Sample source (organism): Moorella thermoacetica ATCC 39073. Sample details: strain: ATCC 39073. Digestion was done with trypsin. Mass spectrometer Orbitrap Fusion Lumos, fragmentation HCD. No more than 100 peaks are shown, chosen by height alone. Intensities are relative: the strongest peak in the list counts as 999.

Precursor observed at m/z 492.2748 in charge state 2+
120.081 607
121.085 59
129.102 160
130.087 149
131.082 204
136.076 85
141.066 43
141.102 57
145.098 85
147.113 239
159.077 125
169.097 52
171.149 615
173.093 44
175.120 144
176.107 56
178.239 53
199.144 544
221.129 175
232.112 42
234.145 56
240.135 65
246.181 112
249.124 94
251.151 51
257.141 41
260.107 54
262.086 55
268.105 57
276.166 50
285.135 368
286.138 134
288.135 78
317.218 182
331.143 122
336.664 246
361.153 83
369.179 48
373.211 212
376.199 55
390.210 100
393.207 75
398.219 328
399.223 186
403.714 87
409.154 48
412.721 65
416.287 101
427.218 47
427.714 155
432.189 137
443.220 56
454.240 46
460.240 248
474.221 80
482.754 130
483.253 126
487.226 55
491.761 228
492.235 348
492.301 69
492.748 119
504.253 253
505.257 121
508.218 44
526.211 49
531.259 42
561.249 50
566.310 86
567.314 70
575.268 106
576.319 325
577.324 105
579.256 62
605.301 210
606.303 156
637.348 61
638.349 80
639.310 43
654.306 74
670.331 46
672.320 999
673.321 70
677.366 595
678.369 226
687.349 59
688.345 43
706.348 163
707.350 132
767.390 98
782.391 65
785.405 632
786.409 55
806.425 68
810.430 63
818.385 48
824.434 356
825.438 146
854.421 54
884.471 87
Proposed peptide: VVLPDSPEK, 99%
Modified residues: none; Molecular formula: C44H74N10O15; Monoisotopic mass: 982.5335 Da; Error: +1.6 ppm; Intensity explained: 33%; Backbone bonds with an ion: 7 of 8; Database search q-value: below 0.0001; Observed mass: 982.535 Da; Order not shown by the fragments: P7-E8
Peak assignments: 672.32 is y6; 785.41 is y7; 171.15 is a2; 199.14 is b2; 460.24 is y4; 336.66 is y6++; 147.11 is y1; 373.21 is y3; 129.10 is y1-H2O; 130.09 is y1-NH3; 575.27 is y5; 767.39 is y7-H2O; 884.47 is y8; 288.14 is y5++; 393.21 is y7++; 654.31 is y6-H2O; 673.32 is y6 isotope; 786.41 is y7 isotope; 526.21 is internal PDSPE
Probably mixed in: FHLPAAETTNNTR (3+), giving 175.12 is y1; 276.17 is y2; 285.14 is b2; 390.21 is y3; 398.22 is b3; 504.25 is y4; 566.31 is b5; 605.30 is y5; 637.35 is b6; 706.35 is y6